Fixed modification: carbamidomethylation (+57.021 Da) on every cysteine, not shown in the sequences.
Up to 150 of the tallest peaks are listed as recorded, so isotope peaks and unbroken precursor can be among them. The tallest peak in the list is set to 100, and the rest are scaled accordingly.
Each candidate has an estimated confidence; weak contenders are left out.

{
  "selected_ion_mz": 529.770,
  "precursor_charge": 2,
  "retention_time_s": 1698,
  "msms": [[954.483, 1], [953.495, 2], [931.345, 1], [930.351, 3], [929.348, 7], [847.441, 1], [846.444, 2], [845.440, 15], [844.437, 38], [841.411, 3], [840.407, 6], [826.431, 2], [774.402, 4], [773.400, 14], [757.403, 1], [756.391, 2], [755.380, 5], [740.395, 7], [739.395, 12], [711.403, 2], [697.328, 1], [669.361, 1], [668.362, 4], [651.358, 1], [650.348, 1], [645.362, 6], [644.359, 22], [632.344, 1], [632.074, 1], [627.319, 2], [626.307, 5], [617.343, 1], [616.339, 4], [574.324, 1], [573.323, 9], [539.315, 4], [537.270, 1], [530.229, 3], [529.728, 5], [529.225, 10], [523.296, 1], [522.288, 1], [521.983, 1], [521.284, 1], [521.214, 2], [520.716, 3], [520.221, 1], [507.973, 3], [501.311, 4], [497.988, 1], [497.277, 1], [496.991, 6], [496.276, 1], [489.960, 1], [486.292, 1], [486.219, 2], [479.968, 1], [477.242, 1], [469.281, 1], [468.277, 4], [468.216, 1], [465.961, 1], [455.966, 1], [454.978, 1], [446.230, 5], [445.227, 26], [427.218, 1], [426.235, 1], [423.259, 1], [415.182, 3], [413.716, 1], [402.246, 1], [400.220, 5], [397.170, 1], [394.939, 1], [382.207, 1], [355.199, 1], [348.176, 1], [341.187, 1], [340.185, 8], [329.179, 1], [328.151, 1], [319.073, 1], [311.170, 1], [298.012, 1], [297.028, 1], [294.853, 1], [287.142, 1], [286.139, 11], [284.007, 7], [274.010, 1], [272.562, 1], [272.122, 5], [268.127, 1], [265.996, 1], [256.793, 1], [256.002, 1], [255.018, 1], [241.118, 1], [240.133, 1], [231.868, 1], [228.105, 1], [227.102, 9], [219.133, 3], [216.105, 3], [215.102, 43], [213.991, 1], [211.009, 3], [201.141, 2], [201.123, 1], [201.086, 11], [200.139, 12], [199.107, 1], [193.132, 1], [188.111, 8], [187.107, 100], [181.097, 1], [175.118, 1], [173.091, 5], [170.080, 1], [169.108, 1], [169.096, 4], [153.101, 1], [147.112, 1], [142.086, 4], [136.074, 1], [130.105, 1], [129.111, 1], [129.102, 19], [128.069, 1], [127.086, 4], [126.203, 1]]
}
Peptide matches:
* DVAEAKPELS (confidence 99%)
Modifications: none; Molecular formula: C45H75N11O18; Bond coverage: 8 of 9; Protein: Isoamyl acetate-hydrolyzing esterase 1 homolog (IAH1, Q2TAA2); Residues: 232-241; Taxon: Homo sapiens
Explained peaks: [(219.133, "y2"), (348.176, "y3"), (445.227, "y4"), (573.323, "y5"), (644.359, "y6"), (773.400, "y7"), (844.437, "y8"), (215.102, "b2"), (286.139, "b3"), (415.182, "b4"), (486.219, "b5"), (840.407, "b8"), (953.495, "b9"), (201.123, "y2-H2O"), (427.218, "y4-H2O"), (826.431, "y8-H2O"), (413.716, "y8-H2O++"), (268.127, "b3-H2O"), (397.170, "b4-H2O"), (187.107, "a2"), (173.091, "internal AE-CO"), (199.107, "internal PE-CO"), (200.139, "internal AK"), (201.086, "internal AE"), (227.102, "internal PE"), (272.122, "internal AEA"), (311.170, "internal EAK-H2O"), (329.179, "internal EAK"), (340.185, "internal PEL"), (355.199, "internal KPE"), (400.220, "internal AEAK"), (426.235, "internal EAKP"), (468.277, "internal KPEL"), (188.111, "a2 13C"), (201.141, "internal AK 13C"), (216.105, "b2 13C"), (228.105, "internal PE 13C"), (287.142, "b3 13C"), (341.187, "internal PEL 13C"), (446.230, "y4 13C"), (469.281, "internal KPEL 13C"), (574.324, "y5 13C"), (645.362, "y6 13C"), (774.402, "y7 13C"), (841.411, "b8 13C"), (845.440, "y8 13C"), (846.444, "y8 13C2"), (847.441, "y8 13C3")]

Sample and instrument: Organism: Homo sapiens. Precursors were fragmented using HCD.